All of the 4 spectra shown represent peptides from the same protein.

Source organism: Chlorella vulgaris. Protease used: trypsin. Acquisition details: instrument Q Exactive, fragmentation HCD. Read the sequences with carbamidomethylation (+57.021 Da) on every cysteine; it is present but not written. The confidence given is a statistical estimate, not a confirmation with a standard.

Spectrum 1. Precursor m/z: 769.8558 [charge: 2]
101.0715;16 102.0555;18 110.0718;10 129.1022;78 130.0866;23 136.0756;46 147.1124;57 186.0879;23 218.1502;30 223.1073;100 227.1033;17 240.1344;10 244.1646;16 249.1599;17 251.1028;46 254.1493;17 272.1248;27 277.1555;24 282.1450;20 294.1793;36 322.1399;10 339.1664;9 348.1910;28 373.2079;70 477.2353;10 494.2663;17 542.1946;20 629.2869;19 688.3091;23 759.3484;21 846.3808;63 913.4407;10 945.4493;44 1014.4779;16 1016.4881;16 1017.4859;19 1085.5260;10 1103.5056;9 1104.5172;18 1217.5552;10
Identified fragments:
147.1124,y1 +K
373.2079,y3 +PE
688.3091,y6 +AED
759.3484,y7 +A
846.3808,y8 +S
945.4493,y9 +V
1016.4881,y10 +A
1103.5056,y11 +S
1217.5552,y12 +N
251.1028,b2 +SY
322.1399,b3 +A
129.1022,y1-H2O
130.0866,y1-NH3
223.1073,a2
186.0879,internal-AN
227.1033,internal-PE
272.1248,internal-AAE
102.0555,imm E
136.0756,imm Y
1017.4859,y10 isotope
Top candidate: SYANSAVSAAEDPEK
Conf.: highly likely, 90%

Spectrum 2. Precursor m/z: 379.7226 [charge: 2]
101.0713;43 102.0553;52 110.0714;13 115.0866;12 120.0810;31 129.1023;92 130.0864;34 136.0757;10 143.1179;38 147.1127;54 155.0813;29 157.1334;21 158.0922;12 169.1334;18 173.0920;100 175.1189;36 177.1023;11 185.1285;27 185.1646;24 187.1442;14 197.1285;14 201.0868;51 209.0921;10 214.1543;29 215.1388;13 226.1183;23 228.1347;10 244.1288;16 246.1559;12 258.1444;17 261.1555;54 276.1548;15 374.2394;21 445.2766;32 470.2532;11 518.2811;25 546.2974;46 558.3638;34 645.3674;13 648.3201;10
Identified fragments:
147.1127,y1 +K
261.1555,y2 +N
374.2394,y3 +L
445.2766,y4 +A
558.3638,y5 +L
201.0868,b2 +AE
129.1023,y1-H2O
130.0864,y1-NH3
244.1288,y2-NH3
173.0920,a2
102.0553,imm E
Top candidate: AELALNK
Conf.: almost certain, 99%

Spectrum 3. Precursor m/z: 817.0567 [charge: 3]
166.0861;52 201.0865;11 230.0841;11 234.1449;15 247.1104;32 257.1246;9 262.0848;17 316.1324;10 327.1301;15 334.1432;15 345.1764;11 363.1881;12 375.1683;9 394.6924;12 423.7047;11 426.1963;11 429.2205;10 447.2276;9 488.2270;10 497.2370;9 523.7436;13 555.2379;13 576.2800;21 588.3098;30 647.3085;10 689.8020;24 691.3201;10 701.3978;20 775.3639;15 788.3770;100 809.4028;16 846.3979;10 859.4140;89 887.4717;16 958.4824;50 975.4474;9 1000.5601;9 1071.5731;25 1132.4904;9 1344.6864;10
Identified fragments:
234.1449,y2 +SK
363.1881,y3 +E
691.3201,y6 +DNV
788.3770,y7 +P
394.6924,y7++
859.4140,y8 +A
958.4824,y9 +V
1071.5731,y10 +L
247.1104,b2 +VM[Oxidation]
334.1432,b3 +S
447.2276,b4 +L
647.3085,b6 +EA
775.3639,b7 +Q
846.3979,b8 +A
975.4474,b9 +E
345.1764,y3-H2O
316.1324,b3-H2O
429.2205,b4-H2O
201.0865,internal-EA
257.1246,internal-AAN
262.0848,internal-NM[Oxidation]
327.1301,internal-PDN
375.1683,internal-NM[Oxidation]L
426.1963,internal-PDNV
555.2379,internal-PDNVE
Top candidate: VM[Oxidation]SLEAQAEAANM[Oxidation]LVAPDNVESK
Conf.: almost certain, 99%

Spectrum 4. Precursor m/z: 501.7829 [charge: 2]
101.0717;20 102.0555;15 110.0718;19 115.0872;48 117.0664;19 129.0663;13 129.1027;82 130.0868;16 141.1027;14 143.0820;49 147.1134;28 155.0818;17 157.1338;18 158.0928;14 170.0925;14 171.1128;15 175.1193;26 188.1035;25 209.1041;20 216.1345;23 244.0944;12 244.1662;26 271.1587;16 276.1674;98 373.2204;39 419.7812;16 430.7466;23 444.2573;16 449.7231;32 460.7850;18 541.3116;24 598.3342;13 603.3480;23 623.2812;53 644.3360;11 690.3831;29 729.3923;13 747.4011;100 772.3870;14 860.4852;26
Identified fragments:
147.1134,y1 +K
244.1662,y2 +P
603.3480,y6
690.3831,y7 +S
747.4011,y8 +G
860.4852,y9 +L
430.7466,y9++
143.0820,b2 +AA
129.1027,y1-H2O
130.0868,y1-NH3
729.3923,y8-H2O
115.0872,a2
Top candidate: AALGSGSSKPK
Conf.: almost certain, 99%

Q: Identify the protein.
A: Membrane-associated 30 kDa chloroplastic (D9Q98_001461, A0A9D4U1Y9).

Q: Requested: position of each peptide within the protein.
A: SYANSAVSAAEDPEK (68-82), AELALNK (130-136), VMSLEAQAEAANMLVAPDNVESK (230-252), AALGSGSSKPK (270-280).

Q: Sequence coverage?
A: Coverage by residue: 56 of 307 (18%).